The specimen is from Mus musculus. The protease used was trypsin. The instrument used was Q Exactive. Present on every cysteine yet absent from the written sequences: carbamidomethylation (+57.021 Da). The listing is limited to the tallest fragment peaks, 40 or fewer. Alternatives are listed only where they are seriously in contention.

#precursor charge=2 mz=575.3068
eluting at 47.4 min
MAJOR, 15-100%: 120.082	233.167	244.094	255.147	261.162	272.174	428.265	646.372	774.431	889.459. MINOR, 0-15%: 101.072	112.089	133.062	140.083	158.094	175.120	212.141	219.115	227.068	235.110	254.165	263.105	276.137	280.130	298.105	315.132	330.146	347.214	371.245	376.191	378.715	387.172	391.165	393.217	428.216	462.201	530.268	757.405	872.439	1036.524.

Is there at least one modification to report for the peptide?
None.

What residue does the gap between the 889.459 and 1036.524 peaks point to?
The gap equals 147.065 and corresponds to phenylalanine (F), which has a residue mass of 147.068.

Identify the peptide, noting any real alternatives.
LFDQAFGVPR - firm, 99%

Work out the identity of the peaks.
y1: 175.120
y2: 272.174
y3: 371.245
y4: 428.265
y6: 646.372
y7: 774.431
y8: 889.459
y9: 1036.524
b2: 261.162
b3: 376.191
y1-NH3: 158.094
y2-H2O: 254.165
y2-NH3: 255.147
y7-NH3: 757.405
y8-NH3: 872.439
a2: 233.167
int AF: 219.115
int FD-CO: 235.110
int DQ: 244.094
int FD: 263.105
int AFG: 276.137
int DQA: 315.132
int FDQ: 391.165
int FDQA: 462.201
imm(Q): 101.072
imm(R-NH3): 112.089
imm(F): 120.082

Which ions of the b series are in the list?
b2 and b3.

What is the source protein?
Heat shock protein beta-1 (Hspb1, P14602), residues 29 to 38.

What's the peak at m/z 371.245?
The ion observed at m/z 371.245 is y3. It represents the last 3 residues (VPR), charge 1+.

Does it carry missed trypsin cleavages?
Zero missed sites.